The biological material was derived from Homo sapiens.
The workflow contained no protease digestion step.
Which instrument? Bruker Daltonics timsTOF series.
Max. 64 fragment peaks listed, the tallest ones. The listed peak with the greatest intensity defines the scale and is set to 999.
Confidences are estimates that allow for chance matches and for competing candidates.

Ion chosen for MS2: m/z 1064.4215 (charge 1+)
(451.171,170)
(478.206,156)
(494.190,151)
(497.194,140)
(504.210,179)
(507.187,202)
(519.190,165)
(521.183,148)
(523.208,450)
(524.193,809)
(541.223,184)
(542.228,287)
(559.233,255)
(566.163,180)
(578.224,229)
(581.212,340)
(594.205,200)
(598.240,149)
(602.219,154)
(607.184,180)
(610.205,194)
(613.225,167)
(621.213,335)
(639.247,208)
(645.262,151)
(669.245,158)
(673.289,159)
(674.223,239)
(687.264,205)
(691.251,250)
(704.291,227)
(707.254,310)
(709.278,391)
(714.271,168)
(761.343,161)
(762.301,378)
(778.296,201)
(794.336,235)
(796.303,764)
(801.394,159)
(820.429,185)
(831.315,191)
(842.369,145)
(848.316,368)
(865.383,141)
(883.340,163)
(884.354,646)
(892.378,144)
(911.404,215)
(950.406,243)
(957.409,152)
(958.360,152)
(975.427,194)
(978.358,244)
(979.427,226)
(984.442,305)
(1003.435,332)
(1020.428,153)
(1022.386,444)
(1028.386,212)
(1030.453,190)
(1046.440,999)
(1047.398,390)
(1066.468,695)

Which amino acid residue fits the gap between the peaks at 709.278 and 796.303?
The match is serine (S): gap 87.025, residue mass 87.032.

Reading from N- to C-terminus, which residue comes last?
It is tyrosine (Y).

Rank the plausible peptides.
  DTSGYGQSSY [0.90]

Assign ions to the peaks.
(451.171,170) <unknown>
(478.206,156) <unknown>
(494.190,151) <unknown>
(497.194,140) <unknown>
(504.210,179) <unknown>
(507.187,202) <unknown>
(519.190,165) <unknown>
(521.183,148) <unknown>
(523.208,450) <y5-H2O>
(524.193,809) <b5>
(541.223,184) <y5>
(542.228,287) <unknown>
(559.233,255) <unknown>
(566.163,180) <unknown>
(578.224,229) <unknown>
(581.212,340) <b6>
(594.205,200) <unknown>
(598.240,149) <unknown>
(602.219,154) <unknown>
(607.184,180) <unknown>
(610.205,194) <unknown>
(613.225,167) <unknown>
(621.213,335) <unknown>
(639.247,208) <unknown>
(645.262,151) <unknown>
(669.245,158) <unknown>
(673.289,159) <unknown>
(674.223,239) <unknown>
(687.264,205) <y6-NH3>
(691.251,250) <b7-H2O>
(704.291,227) <y6>
(707.254,310) <unknown>
(709.278,391) <b7>
(714.271,168) <unknown>
(761.343,161) <unknown>
(762.301,378) <unknown>
(778.296,201) <b8-H2O>
(794.336,235) <unknown>
(796.303,764) <b8>
(801.394,159) <unknown>
(820.429,185) <unknown>
(831.315,191) <y8-NH3>
(842.369,145) <unknown>
(848.316,368) <y8>
(865.383,141) <unknown>
(883.340,163) <b9>
(884.354,646) <unknown>
(892.378,144) <unknown>
(911.404,215) <unknown>
(950.406,243) <unknown>
(957.409,152) <unknown>
(958.360,152) <unknown>
(975.427,194) <unknown>
(978.358,244) <unknown>
(979.427,226) <unknown>
(984.442,305) <unknown>
(1003.435,332) <unknown>
(1020.428,153) <unknown>
(1022.386,444) <unknown>
(1028.386,212) <unknown>
(1030.453,190) <unknown>
(1046.440,999) <unknown>
(1047.398,390) <parent-NH3>
(1066.468,695) <unknown>

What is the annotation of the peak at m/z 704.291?
The ion observed at m/z 704.291 is y6. It represents the last 6 residues (YGQSSY), charge 1+.

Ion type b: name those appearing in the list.
b5, b6, b7, b8 and b9.

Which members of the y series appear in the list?
y5, y6 and y8.

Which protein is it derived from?
RNA-binding protein FUS (FUS, P35637), residues 46 to 55.